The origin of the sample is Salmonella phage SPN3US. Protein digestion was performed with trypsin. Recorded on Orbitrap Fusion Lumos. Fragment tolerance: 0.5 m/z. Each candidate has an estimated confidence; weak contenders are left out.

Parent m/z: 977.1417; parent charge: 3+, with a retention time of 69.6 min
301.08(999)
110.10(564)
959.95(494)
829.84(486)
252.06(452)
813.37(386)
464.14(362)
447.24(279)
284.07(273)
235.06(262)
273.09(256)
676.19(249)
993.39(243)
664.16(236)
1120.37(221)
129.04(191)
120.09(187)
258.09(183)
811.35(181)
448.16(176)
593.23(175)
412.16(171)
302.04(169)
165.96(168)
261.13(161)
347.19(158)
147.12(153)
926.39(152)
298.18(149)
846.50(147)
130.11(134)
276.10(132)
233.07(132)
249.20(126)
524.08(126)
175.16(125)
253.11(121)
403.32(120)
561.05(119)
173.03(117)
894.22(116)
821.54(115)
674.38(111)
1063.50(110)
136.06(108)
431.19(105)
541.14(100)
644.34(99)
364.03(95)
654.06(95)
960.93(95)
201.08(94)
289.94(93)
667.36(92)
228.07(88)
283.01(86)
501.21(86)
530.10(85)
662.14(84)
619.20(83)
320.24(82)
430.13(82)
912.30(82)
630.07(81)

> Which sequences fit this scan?
YHYEAFTVPYPTLNLGHIHGGDASNR (very high, 99%)

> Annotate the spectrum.
- Imm-H, 110.10
- Imm-F, 120.09
- Imm-Y, 136.06
- y1, 175.16
- a2, 273.09
- b2-H2O, 283.01
- b2, 301.08
- y4-NH3, 430.13
- y4, 447.24
- b3, 464.14
- b4, 593.23
- y6, 619.20
- b5, 664.16
- y13²⁺, 674.38
- y7, 676.19
- b6, 811.35
- y8, 813.37
- y16²⁺, 829.84
- b7, 912.30
- y9, 926.39
- y18²⁺, 959.95
- b8-H2O or b17-H2O²⁺, 993.39
- y10, 1063.50
- y11, 1120.37

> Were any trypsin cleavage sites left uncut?
Zero.